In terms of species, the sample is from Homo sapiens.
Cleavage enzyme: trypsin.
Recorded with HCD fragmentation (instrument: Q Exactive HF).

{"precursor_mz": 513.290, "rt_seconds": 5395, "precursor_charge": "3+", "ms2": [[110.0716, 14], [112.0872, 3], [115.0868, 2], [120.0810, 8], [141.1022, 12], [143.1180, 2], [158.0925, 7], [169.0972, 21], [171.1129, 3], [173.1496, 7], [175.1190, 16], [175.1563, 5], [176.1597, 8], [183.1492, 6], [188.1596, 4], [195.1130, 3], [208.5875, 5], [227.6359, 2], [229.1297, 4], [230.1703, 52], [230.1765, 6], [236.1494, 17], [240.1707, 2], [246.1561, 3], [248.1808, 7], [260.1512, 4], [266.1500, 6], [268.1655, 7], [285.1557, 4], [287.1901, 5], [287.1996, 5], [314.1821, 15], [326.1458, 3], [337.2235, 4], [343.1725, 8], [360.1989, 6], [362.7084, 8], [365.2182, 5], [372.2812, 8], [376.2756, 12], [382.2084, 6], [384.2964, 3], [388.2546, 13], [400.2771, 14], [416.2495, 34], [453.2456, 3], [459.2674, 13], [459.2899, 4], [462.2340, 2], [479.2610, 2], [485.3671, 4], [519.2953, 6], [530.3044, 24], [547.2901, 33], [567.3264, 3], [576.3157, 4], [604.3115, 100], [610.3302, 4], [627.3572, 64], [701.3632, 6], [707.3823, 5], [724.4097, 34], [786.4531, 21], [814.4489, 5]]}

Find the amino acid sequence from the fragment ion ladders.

Neutral mass 1536.848 Da (precursor m/z 513.290, 3+).

y ladder, read from the C-terminal end, beginning with water plus a proton (19.018):
y1 175.1190: +156.1012 = R
y2 246.1561: +71.0371 = A
y3 360.1989: +114.0428 = N
y4 459.2674: +99.0685 = V
y5 530.3044: +71.0370 = A
y6 627.3572: +97.0528 = P
y7 724.4097: +97.0525 = P
What is left from the last y ion to MH+: 813.45 = an unread stretch

b ladder, read from the N-terminal end, beginning with a proton (1.007):
b1 416.2495: +415.2422 = W with the terminal +229.16
b2 547.2901: +131.0406 = M
b3 604.3115: +57.0214 = G
b4 701.3632: +97.0517 = P
b5 814.4489: +113.0857 = L/I

The matched peptide reads [TMT6plex]-WMGPIPPAVNAR and has a calculated mass of 1536.844 Da. Caveat: nothing in these steps tells L from I.

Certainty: 99%
Peak annotations: immonium R-NH3 112.0872; PA-CO internal 141.1022; AV-CO internal 143.1180; y1-NH3 158.0925; PA internal 169.0972; AV internal 171.1129; y1 175.1190; PP internal 195.1130; y2-NH3 229.1297; whole tag 230.1703; y2 246.1561; PPA internal 266.1500; GPI internal 268.1655; AVN internal 285.1557; y6(2+) 314.1821; y3-NH3 343.1725; y3 360.1989; y7(2+) 362.7084; GPIP internal 365.2182; PAVN internal 382.2084; a1 388.2546; b1 416.2495; PAVNA internal 453.2456; y4 459.2674; PPAVN internal 479.2610; a2 519.2953; y5 530.3044; b2 547.2901; a3 576.3157; b3 604.3115; y6-NH3 610.3302; y6 627.3572; b4 701.3632; y7-NH3 707.3823; y7 724.4097; a5 786.4531; b5 814.4489